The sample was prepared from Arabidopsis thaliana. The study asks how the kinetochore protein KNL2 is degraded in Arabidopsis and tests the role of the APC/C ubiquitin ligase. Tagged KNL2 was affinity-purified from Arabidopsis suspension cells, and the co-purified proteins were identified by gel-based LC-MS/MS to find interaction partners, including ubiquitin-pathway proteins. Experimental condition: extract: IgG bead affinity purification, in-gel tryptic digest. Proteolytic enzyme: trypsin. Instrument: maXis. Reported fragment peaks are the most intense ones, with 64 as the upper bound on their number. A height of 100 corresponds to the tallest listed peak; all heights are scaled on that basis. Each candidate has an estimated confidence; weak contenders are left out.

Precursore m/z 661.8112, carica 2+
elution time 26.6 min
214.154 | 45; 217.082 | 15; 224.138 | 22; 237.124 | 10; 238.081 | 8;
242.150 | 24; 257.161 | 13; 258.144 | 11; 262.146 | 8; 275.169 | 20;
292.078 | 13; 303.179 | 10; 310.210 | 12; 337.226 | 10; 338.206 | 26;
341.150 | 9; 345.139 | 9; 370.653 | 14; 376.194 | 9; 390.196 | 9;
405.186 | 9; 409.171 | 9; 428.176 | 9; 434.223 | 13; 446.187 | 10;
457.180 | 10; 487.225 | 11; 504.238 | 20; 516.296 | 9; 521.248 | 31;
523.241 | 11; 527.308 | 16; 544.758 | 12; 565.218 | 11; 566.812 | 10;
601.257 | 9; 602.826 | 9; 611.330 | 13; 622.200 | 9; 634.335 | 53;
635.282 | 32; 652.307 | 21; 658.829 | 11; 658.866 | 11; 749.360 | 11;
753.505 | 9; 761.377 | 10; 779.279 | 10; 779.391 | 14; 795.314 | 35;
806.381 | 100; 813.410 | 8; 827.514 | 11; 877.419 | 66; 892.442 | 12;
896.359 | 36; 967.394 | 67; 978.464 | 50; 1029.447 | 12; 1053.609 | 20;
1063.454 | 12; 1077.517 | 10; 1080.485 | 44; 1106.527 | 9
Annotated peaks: 806.381 = y(8), 877.419 = y(9), 634.335 = y(6), 978.464 = y(10), 521.248 = y(5), 217.082 = b(2), 434.223 = y(4), 544.758 = y(11)-H2O++, 749.360 = y(7), 303.179 = y(3), 446.187 = b(4), 345.139 = b(3), 428.176 = b(4)-H2O, 1106.527 = y(11)
Call: SEQTAGDLSMAGR
Chance of being right: 0.90
Modifications: none
Molecular formula: C51H87N17O22S
Matched intensity: 33%
Bonds covered: 9 of 12
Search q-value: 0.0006
Precursor neutral mass: 1321.608 Da
Residues whose order the peaks leave open: S1-E2, A11-R13
Likely co-fragmented peptide: QIIATC(+57.02)MNDQK (2+, m/z 661.32): 242.150 = b(2), 275.169 = y(2), 390.196 = y(3), 504.238 = y(4), 635.282 = y(5), 795.314 = y(6), 896.359 = y(7), 967.394 = y(8), 1080.485 = y(9)